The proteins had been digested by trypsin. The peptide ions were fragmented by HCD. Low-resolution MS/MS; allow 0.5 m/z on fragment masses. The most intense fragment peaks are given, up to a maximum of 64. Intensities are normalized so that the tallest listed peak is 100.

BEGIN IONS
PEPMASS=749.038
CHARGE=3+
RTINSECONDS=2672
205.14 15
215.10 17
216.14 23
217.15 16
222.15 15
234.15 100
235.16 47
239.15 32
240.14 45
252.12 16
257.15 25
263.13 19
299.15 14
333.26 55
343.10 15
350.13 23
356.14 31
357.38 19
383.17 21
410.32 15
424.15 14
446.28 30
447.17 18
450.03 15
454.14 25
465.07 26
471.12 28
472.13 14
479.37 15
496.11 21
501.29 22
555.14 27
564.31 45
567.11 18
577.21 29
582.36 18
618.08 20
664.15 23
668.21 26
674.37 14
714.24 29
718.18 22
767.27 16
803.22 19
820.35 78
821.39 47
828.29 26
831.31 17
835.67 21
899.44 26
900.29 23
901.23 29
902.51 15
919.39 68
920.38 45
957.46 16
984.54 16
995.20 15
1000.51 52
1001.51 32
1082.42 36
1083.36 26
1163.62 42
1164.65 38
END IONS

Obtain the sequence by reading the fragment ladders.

The precursor m/z of 749.038 at charge 3+ translates to a neutral mass of 2244.092 Da.

Take water plus a proton (19.018) as the start and read the y series from the C-terminus:
y2 234.15: +215.13 = a mass that would fit K/Q + S, or N + T
y3 333.26: +99.11 = V
y4 446.28: +113.02 = L/I
y5 577.21: +130.93 = M
y6 714.24: +137.03 = H
y7 828.29: +114.05 = N
y8 899.44: +71.15 = A
y9 1000.51: +101.07 = T
y10 1163.62: +163.11 = Y
Subtract the last y ion from the whole peptide (MH+): 1081.48 = a gap, not read here

b ladder, starting at 1.007 for a proton, read from the N-terminus:
b2 257.15: +256.14 = a gap consistent with K/Q + K/Q
b3 356.14: +98.99 = V
b4 471.12: +114.98 = D
b5 618.08: +146.96 = F
b7 820.35: +202.27 = a mass that would fit A + M, or D + S, or T + T
b8 919.39: +99.04 = V
b9 1082.42: +163.03 = Y

Partial sequence: [gap 256.14]VDF[gap 202.27]VYYTANHMLV[gap 215.13]. L stands for leucine or isoleucine, which have the same mass.

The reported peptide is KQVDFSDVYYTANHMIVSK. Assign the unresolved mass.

KQ accounts for the 256.14 gap (calc. 256.154).
SD accounts for the 202.27 gap (calc. 202.059).
SK accounts for the 215.13 gap (calc. 215.127).
Peptide mass: 2244.089 Da (calculated).

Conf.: very strong, 99%
Explained peaks: 234.15 y2 | 820.35 b7 | 919.39 b8 | 333.26 y3 | 1000.51 y9 | 821.39 b7 isotope | 920.38 b8 isotope | 1163.62 y10 | 1164.65 y10 isotope | 1082.42 b9 | 1001.51 y9 isotope | 239.15 b2-H2O | 356.14 b3 | 446.28 y4 | 577.21 y5 | 714.24 y6 | 471.12 b4 | 828.29 y7 | 899.44 y8 | 1083.36 b9 isotope | 454.14 b4-NH3 | 257.15 b2 | 216.14 y2-H2O | 618.08 b5 | 803.22 b7-NH3 | 582.36 y10++ | 995.20 y17++